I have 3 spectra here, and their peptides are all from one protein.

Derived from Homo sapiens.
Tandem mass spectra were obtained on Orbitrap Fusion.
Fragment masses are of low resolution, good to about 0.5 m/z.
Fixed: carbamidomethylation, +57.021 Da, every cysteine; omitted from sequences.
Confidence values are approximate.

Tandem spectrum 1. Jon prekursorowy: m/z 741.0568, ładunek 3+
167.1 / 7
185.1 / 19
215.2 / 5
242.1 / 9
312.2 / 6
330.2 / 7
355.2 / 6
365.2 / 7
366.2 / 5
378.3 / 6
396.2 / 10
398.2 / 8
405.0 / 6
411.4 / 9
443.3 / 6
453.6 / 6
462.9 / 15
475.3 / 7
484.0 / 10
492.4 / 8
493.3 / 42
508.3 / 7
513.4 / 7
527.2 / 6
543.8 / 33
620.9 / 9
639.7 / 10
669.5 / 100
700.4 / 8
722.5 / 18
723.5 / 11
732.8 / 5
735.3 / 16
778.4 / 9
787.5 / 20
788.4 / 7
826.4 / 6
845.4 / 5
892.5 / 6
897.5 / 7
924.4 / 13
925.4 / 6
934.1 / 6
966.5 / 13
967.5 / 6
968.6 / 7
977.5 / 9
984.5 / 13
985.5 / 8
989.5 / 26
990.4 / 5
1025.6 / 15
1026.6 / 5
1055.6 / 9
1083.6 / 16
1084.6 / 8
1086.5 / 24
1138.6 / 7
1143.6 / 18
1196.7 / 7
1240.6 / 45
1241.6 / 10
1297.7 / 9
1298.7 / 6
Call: R[Label:13C(6)15N(4)]LIDSSGSASVLTHSSSGNSLK[Label:13C(6)15N(2)] (99%)
Fragment matches: 355.2 -> y3+; 365.2 -> a3+; 462.9 -> y9++; 513.4 -> y10++; 700.4 -> y7+; 722.5 -> b7-NH3+; 735.3 -> precursor-H2O+++; 787.5 -> y8+; 788.4 -> y8+ isotope; 826.4 -> b8+; 897.5 -> b9+; 924.4 -> y9+; 925.4 -> y9+ isotope; 934.1 -> b19++; 966.5 -> b10-H2O+; 968.6 -> b20-H2O++; 977.5 -> b20++; 984.5 -> b10+; 985.5 -> b10+ isotope; 1025.6 -> y10+; 1026.6 -> y10+ isotope; 1083.6 -> b11+; 1084.6 -> b11+ isotope; 1138.6 -> y11+; 1196.7 -> b12+; 1297.7 -> b13+; 1298.7 -> b13+ isotope

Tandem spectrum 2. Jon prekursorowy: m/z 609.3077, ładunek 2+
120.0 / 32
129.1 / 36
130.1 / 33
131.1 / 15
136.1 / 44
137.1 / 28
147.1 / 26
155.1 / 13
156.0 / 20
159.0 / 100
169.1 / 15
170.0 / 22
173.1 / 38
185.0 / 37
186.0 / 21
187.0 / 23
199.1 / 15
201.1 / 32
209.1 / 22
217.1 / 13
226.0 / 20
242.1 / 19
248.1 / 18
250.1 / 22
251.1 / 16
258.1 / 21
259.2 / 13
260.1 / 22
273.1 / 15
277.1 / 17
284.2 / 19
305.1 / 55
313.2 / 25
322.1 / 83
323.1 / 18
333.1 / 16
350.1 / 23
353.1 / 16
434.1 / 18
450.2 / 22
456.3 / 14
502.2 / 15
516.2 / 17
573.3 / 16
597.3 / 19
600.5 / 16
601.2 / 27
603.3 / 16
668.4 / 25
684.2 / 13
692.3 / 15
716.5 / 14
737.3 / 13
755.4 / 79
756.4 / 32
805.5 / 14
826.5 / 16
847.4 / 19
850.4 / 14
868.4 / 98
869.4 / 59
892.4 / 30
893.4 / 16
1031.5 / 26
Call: WYLSAFHAGR[Label:13C(6)15N(4)] (99%)
Fragment matches: 120.0 -> imm F; 136.1 -> imm Y; 185.0 -> y1+; 242.1 -> y2+; 313.2 -> y3+; 322.1 -> a2+; 350.1 -> b2+; 450.2 -> y4+; 516.2 -> y9++; 597.3 -> y5+; 600.5 -> precursor-H2O++; 603.3 -> b5-H2O+; 668.4 -> y6+; 737.3 -> y7-H2O+; 755.4 -> y7+; 756.4 -> y7+ isotope; 850.4 -> y8-H2O+; 868.4 -> y8+; 869.4 -> y8+ isotope; 1031.5 -> y9+

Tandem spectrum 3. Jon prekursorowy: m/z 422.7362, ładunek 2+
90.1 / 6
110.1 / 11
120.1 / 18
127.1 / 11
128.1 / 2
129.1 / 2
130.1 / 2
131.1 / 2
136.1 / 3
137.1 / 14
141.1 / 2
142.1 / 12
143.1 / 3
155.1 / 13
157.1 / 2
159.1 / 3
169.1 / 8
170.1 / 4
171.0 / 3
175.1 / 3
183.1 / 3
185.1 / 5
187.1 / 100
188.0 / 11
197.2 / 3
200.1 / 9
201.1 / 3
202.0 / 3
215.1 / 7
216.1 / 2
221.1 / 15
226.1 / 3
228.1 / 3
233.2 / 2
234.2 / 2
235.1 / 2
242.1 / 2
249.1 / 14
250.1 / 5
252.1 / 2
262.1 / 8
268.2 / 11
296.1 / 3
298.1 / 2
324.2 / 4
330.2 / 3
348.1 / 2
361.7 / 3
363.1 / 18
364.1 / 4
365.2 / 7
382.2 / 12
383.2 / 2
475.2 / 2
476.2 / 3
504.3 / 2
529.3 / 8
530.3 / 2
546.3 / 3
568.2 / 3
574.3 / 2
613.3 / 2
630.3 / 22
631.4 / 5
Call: DVTFNLK[Label:13C(6)15N(2)] (99%)
Fragment matches: 120.1 -> imm F; 137.1 -> y1-H2O+; 155.1 -> y1+; 187.1 -> a2+; 197.2 -> b2-H2O+; 215.1 -> b2+; 268.2 -> y2+; 298.1 -> b3-H2O+; 382.2 -> y3+; 383.2 -> y3+ isotope; 529.3 -> y4+; 530.3 -> y4+ isotope; 613.3 -> y5-NH3+; 630.3 -> y5+; 631.4 -> y5+ isotope

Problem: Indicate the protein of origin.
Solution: Oxysterol-binding protein-related protein 9 (OSBPL9, Q96SU4).

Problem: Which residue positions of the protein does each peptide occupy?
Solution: RLIDSSGSASVLTHSSSGNSLK (310-331), WYLSAFHAGR (436-445), DVTFNLK (671-677).

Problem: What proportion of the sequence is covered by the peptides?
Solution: They cover 5% of the protein, 39 of its 736 residues.